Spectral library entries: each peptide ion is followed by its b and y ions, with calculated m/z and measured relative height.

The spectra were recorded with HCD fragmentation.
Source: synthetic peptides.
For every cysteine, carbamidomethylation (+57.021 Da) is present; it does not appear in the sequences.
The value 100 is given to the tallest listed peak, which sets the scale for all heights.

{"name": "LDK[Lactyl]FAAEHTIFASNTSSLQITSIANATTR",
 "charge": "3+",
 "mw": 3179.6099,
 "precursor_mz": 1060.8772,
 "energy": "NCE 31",
 "m_z": [175.1190, 215.1208, 276.1666, 377.2143, 429.2344, 448.2514, 524.2933, 543.2667, 562.2944, 576.3028, 599.8088, 633.3315, 647.3399, 718.3770, 746.4155, 752.3776, 782.4205, 809.3990, 833.4476, 847.4196, 859.9229, 934.4952, 984.4785, 1047.5793, 1067.5262, 1085.5262, 1174.5920, 1175.6378, 1198.6102, 1232.1273, 1267.6459, 1288.7219, 1345.6787, 1375.7540, 1416.7158, 1462.7860, 1503.7478, 1503.7563, 1563.8336, 1617.7908, 1677.8766, 1718.8384],
 "rel_int": [10, 2, 6, 12, 12, 16, 3, 7, 28, 6, 2, 68, 4, 2, 33, 4, 1, 2, 60, 8, 5, 100, 12, 51, 12, 3, 4, 35, 9, 1, 1, 8, 7, 9, 6, 15, 3, 3, 5, 9, 1, 5],
 "assignment": ["y1", "b3^2+", "y2", "y3", "b3", "y4", "y10^2+", "b9^2+", "y5", "b4", "b10^2+", "y6", "b5", "b6", "y7", "b13^2+", "y15^2+", "b14^2+", "y8", "b7", "b15^2+", "y9", "b8", "y10", "b19^2+", "b9", "b21^2+", "y11", "b10", "y23^2+", "y24^2+", "y12", "b11", "y13", "b12", "y14", "b13", "b28^2+", "y15", "b14", "y16", "b15"]}

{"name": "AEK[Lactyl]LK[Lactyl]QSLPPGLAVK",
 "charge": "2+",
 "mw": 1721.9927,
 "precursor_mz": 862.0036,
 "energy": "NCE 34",
 "m_z": [147.1128, 201.0870, 246.1812, 317.2183, 401.2031, 430.3024, 487.3239, 505.3057, 514.2871, 584.3766, 681.4294, 714.4033, 794.5134, 842.4618, 881.5455, 929.4938, 1009.6041, 1042.5779, 1209.7201, 1236.6835, 1322.8042],
 "rel_int": [5, 3, 2, 5, 45, 1, 3, 1, 8, 11, 100, 6, 9, 2, 16, 2, 11, 1, 14, 1, 5],
 "assignment": ["y1", "b2", "y2", "y3", "b3", "y4", "y5", "y10^2+", "b4", "y6", "y7", "b5", "y8", "b6", "y9", "b7", "y10", "b8", "y11", "b10", "y12"]}

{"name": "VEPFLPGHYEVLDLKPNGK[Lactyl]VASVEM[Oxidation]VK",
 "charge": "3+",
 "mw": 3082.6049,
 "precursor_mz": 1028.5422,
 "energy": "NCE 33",
 "m_z": [147.1128, 229.1183, 246.1812, 311.1674, 326.1711, 473.2395, 522.2592, 568.3050, 673.8528, 708.3597, 779.3968, 878.4652, 1249.6456, 1249.6516, 1268.6310, 1346.6985, 1381.7151],
 "rel_int": [66, 86, 41, 64, 44, 22, 25, 34, 49, 24, 53, 59, 40, 40, 44, 100, 35],
 "assignment": ["y1", "b2", "y2", "y5^2+", "b3", "b4", "y4", "y10^2+", "y12^2+", "y6", "y7", "y8", "y11", "y22^2+", "b11", "y12", "b12"]}

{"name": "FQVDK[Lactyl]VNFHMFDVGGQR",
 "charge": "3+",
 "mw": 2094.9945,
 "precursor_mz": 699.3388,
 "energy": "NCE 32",
 "m_z": [175.1190, 276.1343, 303.1775, 360.1990, 375.2027, 417.2205, 452.2322, 490.2296, 516.2889, 523.7454, 594.2958, 631.3158, 654.3011, 690.3457, 703.8353, 733.3503, 778.3842, 789.4141, 803.8934, 861.4069, 897.4194, 909.4247, 910.9410, 974.9703, 1046.4836, 1193.5520, 1307.5950, 1406.6633],
 "rel_int": [39, 100, 1, 4, 7, 30, 3, 11, 75, 33, 3, 18, 15, 3, 14, 1, 36, 1, 29, 42, 3, 63, 61, 2, 36, 12, 28, 7],
 "assignment": ["y1", "b2", "y2", "y3", "b3", "y4", "b7^2+", "b4", "y5", "y9^2+", "b9^2+", "y6", "y11^2+", "b5", "y12^2+", "b11^2+", "y7", "b6", "y13^2+", "y14^2+", "b15^2+", "y8", "y15^2+", "y16^2+", "y9", "y10", "y11", "y12"]}

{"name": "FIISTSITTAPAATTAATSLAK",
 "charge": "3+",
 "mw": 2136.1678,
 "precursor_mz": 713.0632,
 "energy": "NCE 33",
 "m_z": [147.1128, 261.1598, 418.2660, 461.2758, 519.3137, 562.3235, 649.3555, 688.3750, 762.4356, 762.4396, 1375.7427, 1375.7467],
 "rel_int": [83, 7, 10, 65, 17, 20, 97, 9, 100, 100, 19, 19],
 "assignment": ["y1", "b2", "y4", "b4", "y5", "b5", "b6", "y15^2+", "y8", "b7", "y15", "b14"]}

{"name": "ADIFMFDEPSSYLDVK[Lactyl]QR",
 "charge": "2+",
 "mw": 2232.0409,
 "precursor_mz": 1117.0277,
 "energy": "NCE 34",
 "m_z": [175.1190, 187.0713, 300.1554, 303.1775, 447.2238, 503.2936, 602.3621, 717.3890, 830.4730, 993.5364, 1080.5684, 1167.6005, 1264.6532, 1393.6958, 1508.7228, 1655.7911, 1786.8317],
 "rel_int": [25, 7, 30, 7, 13, 17, 36, 7, 8, 7, 6, 12, 100, 24, 25, 27, 5],
 "assignment": ["y1", "b2", "b3", "y2", "b4", "y3", "y4", "y5", "y6", "y7", "y8", "y9", "y10", "y11", "y12", "y13", "y14"]}

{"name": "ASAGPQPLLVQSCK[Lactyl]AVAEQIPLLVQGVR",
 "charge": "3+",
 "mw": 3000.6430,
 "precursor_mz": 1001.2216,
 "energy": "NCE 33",
 "m_z": [159.0764, 175.1190, 230.1135, 287.1350, 331.2088, 441.2820, 459.2674, 512.2463, 558.3358, 671.4199, 722.3832, 784.5040, 835.4672, 881.5567, 934.5356, 994.6407, 1062.5942, 1122.6993, 1149.6262, 1251.7419, 1322.7791, 1421.8475, 1492.8846],
 "rel_int": [1, 5, 1, 2, 4, 4, 5, 9, 8, 5, 6, 3, 10, 100, 8, 15, 4, 13, 5, 14, 24, 6, 4],
 "assignment": ["b2", "y1", "b3", "b4", "y3", "y8^2+", "y4", "b6", "y5", "y6", "b8", "y7", "b9", "y8", "b10", "y9", "b11", "y10", "b12", "y11", "y12", "y13", "y14"]}

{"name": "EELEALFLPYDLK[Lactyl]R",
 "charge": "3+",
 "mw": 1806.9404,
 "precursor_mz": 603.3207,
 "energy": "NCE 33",
 "m_z": [175.1190, 259.0925, 375.2350, 432.2347, 488.3191, 572.2562, 603.3461, 685.3403, 766.4094, 863.4622],
 "rel_int": [34, 7, 5, 30, 17, 15, 75, 8, 32, 100],
 "assignment": ["y1", "b2", "y2", "y6^2+", "y3", "b5", "y4", "b6", "y5", "y6"]}

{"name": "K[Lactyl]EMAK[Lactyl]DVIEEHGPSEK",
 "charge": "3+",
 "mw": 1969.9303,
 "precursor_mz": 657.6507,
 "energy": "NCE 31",
 "m_z": [147.1128, 259.1345, 276.1554, 327.6639, 330.1660, 392.1852, 424.1969, 460.2402, 461.2065, 517.2617, 532.2435, 562.7828, 620.2962, 654.3206, 720.3542, 732.3597, 755.8728, 756.3560, 821.3931, 847.3866, 848.3984, 885.9144, 912.4058, 946.4550, 1025.4899, 1124.5582, 1239.5852],
 "rel_int": [100, 8, 24, 3, 75, 2, 42, 22, 63, 48, 8, 5, 7, 36, 13, 3, 20, 33, 21, 16, 8, 23, 59, 51, 47, 4, 31],
 "assignment": ["y1", "y5^2+", "y2", "y6^2+", "b2", "y7^2+", "b6^2+", "y4", "b3", "y5", "b4", "y10^2+", "y11^2+", "y6", "y12^2+", "b5", "y13^2+", "b12^2+", "y14^2+", "b6", "b14^2+", "y15^2+", "y8", "b7", "y9", "y10", "y11"]}

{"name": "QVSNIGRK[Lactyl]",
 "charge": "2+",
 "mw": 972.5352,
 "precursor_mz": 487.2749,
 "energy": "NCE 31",
 "m_z": [228.1343, 273.1739, 315.1663, 373.7114, 375.2350, 429.2092, 432.2565, 545.3406, 599.3148, 659.3835, 746.4155],
 "rel_int": [40, 4, 7, 2, 22, 3, 1, 39, 3, 46, 100],
 "assignment": ["b2", "y4^2+", "b3", "y6^2+", "y2", "b4", "y3", "y4", "b6", "y5", "y6"]}